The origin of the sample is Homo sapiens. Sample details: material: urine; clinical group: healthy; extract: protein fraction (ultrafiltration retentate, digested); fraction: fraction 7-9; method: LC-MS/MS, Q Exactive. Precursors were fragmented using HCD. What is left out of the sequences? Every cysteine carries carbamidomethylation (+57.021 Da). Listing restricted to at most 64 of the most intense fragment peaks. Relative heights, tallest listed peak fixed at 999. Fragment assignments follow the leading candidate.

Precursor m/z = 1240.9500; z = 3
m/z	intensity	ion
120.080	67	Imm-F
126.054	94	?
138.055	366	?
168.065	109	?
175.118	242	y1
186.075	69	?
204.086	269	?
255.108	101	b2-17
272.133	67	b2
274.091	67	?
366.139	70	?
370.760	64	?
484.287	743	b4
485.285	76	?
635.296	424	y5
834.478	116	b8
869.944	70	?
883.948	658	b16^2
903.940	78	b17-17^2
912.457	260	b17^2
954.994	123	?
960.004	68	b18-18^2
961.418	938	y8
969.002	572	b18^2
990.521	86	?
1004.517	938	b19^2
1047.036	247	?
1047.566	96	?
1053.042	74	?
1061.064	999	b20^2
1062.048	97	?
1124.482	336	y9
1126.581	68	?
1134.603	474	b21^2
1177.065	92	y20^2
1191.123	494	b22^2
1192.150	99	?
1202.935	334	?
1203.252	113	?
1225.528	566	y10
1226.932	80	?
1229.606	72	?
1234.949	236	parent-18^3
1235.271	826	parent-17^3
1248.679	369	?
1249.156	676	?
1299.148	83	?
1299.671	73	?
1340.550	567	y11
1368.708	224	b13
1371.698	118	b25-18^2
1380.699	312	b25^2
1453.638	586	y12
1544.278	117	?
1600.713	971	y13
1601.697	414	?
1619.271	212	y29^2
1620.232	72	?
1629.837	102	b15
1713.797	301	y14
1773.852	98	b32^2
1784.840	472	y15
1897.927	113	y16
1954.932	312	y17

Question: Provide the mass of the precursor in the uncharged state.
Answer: 3719.828 Da, the result of (m/z minus 1.00728) times 3.

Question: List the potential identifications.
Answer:
1) DRLVPGPVFGSKDNFHGLAIFLDTYPNDETTER (0.99)